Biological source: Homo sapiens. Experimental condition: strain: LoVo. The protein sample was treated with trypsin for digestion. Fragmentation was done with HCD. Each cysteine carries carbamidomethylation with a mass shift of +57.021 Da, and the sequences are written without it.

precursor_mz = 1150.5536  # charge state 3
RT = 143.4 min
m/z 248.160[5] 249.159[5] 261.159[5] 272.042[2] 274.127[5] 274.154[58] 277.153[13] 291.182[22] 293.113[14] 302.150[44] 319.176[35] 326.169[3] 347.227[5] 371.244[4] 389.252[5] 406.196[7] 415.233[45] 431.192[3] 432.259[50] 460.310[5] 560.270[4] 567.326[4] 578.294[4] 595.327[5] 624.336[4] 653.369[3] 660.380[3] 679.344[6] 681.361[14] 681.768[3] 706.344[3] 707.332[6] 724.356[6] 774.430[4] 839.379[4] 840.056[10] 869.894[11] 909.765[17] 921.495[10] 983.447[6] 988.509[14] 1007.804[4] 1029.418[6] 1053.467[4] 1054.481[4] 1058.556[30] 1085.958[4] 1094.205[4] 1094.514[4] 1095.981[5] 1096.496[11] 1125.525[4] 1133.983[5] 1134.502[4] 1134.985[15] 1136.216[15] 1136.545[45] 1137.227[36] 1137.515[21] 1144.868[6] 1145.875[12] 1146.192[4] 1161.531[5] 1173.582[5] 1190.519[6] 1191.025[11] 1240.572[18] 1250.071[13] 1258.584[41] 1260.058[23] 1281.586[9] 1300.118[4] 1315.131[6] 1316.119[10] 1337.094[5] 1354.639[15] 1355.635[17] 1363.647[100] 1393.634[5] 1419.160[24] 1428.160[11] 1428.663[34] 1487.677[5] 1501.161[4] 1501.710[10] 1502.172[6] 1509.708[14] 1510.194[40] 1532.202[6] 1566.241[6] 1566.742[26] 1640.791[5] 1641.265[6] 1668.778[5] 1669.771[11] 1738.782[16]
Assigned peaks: y2 248.160, y3 347.227, y4 460.310, y6 660.380, y7 774.430, y8 921.495, y9 1058.556, y10 1173.582, y14 1738.782, y14^2 869.894, y18^2 1095.981, y21^2 1258.584, y22^2 1315.131, y23^2 1363.647, y24^2 1428.160, y25^2 1509.708, y26^2 1566.241, b2 319.176, b3 432.259, b4 595.327, b5 724.356, y21-17^2 1250.071, y23-18^2 1354.639, y24-18^2 1419.160, y25-17^2 1501.161, b2-17 302.150, b3-17 415.233, b4-17 578.294, b5-18 706.344, b5-17 707.332, a2 291.182, a4 567.326, precursor-17^3 1144.868, int(LY-28) 249.159, int(FL) 261.159, int(LY) 277.153, int(YE) 293.113, int(PVE) 326.169, int(LYE) 406.196, y24^2 M+1 1428.663
ID: (carb)-KFLYEPLPVESHLDHCMHDHFNAEIVTK
Probability correct: 80%
Competing matches: K(carb)FLYEPLPVESHLDHCMHDHFNAEIVTK (15%)
Source protein: U5 small nuclear ribonucleoprotein 200 kDa helicase (SNRNP200, O75643)
Protein positions: 1716-1743